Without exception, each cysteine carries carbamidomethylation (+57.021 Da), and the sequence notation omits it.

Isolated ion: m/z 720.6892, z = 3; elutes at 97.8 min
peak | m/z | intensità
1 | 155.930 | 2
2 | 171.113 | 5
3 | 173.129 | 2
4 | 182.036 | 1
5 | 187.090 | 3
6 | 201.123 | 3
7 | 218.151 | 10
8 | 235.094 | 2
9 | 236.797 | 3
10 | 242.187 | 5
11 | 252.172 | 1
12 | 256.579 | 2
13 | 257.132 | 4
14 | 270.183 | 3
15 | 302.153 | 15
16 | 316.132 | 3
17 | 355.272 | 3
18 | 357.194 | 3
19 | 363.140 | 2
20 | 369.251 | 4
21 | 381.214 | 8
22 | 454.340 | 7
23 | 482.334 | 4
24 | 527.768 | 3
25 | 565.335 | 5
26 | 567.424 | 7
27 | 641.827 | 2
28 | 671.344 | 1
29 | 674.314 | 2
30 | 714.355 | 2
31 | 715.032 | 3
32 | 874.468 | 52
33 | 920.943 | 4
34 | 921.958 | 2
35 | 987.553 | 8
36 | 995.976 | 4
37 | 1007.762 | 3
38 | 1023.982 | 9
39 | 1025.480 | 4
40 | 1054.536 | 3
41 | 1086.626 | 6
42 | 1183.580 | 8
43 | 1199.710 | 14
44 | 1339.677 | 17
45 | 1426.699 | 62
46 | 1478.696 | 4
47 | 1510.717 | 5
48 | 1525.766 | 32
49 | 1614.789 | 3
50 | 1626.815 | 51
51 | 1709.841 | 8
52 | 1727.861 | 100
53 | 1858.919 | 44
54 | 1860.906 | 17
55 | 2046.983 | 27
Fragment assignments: y2 +AK (218.151), y3 +Y (381.214), y5 +LA (565.335), y9 (1054.536), y9^2+ (527.768), y10 +E (1183.580), y11^2+ +V (641.827), y12 +G (1339.677), y13 +S (1426.699), y14 +V (1525.766), y15 +T (1626.815), y16 +T (1727.861), y17 +M (1858.919), y19 +GM (2046.983), y19^2+ (1023.982), b2 +LG (171.113), b3 +M (302.153), y2-NH3 (201.123), y16-H2O (1709.841), y17-H2O^2+ (920.943)
Suggested sequence: LGMMTTVSGVEMSRDLAYAK
ID confidence: 99%
Precursor error: +1.5 ppm | Cleavages seen: 14 of 19 | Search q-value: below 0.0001 | Precursor neutral mass: 2159.046 Da | Order taken from the database: M12-D15, L16-A17, A19-K20

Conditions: Material from Salmonella enterica subsp. enterica serovar Typhimurium str. 14028S was analysed. Recorded for this sample: strain: 14028s (NCTC 12023); genotype: wild type; material: whole cell lysate; treatment: growth temperature 20 °C; medium: LB medium. Enzyme: trypsin. Instrument for these spectra: Q Exactive.